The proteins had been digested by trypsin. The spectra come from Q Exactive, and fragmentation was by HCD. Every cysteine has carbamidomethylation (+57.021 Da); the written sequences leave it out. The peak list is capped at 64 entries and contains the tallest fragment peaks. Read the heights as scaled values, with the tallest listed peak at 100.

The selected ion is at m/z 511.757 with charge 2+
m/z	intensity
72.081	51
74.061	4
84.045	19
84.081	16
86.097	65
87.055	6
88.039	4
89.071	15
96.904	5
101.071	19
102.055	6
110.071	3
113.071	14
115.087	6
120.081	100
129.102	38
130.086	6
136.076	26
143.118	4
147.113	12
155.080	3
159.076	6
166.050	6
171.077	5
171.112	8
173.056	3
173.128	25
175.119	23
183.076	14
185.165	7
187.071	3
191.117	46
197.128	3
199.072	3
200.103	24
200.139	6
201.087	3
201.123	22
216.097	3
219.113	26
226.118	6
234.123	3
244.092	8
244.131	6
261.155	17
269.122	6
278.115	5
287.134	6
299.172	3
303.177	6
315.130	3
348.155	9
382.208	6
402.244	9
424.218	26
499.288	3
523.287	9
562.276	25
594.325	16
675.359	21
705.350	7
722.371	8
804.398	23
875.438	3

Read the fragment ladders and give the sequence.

Precursor (2+) at m/z 511.757: neutral mass 1021.499 Da.

y ladder as read from the C-terminus, with water plus a proton (19.018) as the base:
y1 175.119: +156.101 = R
y2 303.177: +128.058 = Q
y3 402.244: +99.067 = V
y4 562.276: +160.032 = C(+57.02)
y5 675.359: +113.083 = L/I
y6 804.398: +129.039 = E
y7 875.438: +71.040 = A
Step from the last y ion to MH+: 147.07 = F

b ladder as read from the N-terminus, with a proton (1.007) as the base:
b2 219.113: +218.106 = a gap consistent with A + F
b3 348.155: +129.042 = E

The match is FAELCVQR (calculated mass 1021.502 Da). These steps cannot tell L from I.

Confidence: near certain, 99%
Identified fragments: y1 (175.119), y2 (303.177), y3 (402.244), y4 (562.276), y5 (675.359), y6 (804.398), y7 (875.438), b2 (219.113), b3 (348.155), a2 (191.117), internal-AE-H2O (183.076), internal-AE (201.087), immonium V (72.081), immonium E-H2O (84.045), immonium L/I (86.097), immonium Q (101.071), immonium E (102.055), immonium F (120.081)